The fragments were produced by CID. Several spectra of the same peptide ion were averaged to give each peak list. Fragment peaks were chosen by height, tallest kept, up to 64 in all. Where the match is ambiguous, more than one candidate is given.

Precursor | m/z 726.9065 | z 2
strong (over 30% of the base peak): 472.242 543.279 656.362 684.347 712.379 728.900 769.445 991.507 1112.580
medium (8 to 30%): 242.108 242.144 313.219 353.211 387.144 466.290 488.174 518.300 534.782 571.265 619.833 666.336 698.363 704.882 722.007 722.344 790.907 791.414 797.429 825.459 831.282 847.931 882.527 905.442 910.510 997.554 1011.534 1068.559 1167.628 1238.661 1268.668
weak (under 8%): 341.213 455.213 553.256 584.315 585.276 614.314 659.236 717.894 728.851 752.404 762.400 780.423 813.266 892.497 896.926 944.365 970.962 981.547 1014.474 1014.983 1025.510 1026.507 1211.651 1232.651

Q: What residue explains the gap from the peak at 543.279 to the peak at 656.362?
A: With a residue mass of 113.084, leucine or isoleucine (L/I) matches the gap of 113.083.

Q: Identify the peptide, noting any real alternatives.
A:
1. ALGVDDLLLAPEAR, 99%

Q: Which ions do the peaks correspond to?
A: b3 at 242.144, a4 at 313.219, b4 at 341.213, internal-GVDD at 387.144, y4-NH3 at 455.213, y4 at 472.242, y5 at 543.279, b6-H2O at 553.256, b6 at 571.265, y6 at 656.362, b7-H2O at 666.336, b7 at 684.347, precursor-H2O^2 at 717.894, y7 at 769.445, b8 at 797.429, y8 at 882.527, b9-H2O at 892.497, b9 at 910.510, b10 at 981.547, y9 at 997.554, y10 at 1112.580, y11 at 1211.651, y12 at 1268.668

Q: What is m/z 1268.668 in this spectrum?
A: The ion y12 gives the peak at m/z 1268.668; it corresponds to the last 12 residues (GVDDLLLAPEAR), charge 1+.